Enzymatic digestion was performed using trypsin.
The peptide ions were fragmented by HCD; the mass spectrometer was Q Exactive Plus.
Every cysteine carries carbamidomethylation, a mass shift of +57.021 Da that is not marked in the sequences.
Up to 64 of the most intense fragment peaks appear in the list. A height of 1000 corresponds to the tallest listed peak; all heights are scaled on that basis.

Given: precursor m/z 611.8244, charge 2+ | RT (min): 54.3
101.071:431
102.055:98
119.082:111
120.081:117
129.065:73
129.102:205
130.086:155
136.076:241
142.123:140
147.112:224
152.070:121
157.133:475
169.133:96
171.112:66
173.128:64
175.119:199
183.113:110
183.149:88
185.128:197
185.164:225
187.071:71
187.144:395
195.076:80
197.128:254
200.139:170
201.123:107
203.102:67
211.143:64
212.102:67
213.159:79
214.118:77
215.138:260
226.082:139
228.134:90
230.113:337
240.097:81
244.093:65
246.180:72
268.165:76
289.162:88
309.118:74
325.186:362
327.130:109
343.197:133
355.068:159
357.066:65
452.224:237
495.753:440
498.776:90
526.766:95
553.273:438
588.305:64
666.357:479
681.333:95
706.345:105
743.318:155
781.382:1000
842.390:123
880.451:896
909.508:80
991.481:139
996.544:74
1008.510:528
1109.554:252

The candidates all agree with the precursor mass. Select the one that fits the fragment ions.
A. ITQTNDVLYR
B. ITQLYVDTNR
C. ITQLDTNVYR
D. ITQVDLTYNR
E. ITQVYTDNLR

D

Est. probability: 99%
Peak assignments: imm. Q at 101.07 | imm. Y at 136.08 | y1 at 175.12 | a2 at 187.14 | b2-H2O at 197.13 | int(QV-CO) at 200.14 | int(TQ-H2O) at 212.10 | b2 at 215.14 | int(QV) at 228.13 | int(TQ) at 230.11 | y2 at 289.16 | b3-H2O at 325.19 | b3 at 343.20 | y3 at 452.22 | y8-H2O 2+ at 495.75 | y4 at 553.27 | y5 at 666.36 | y6 at 781.38 | y7 at 880.45 | y8-NH3 at 991.48 | y8 at 1008.51 | y9 at 1109.55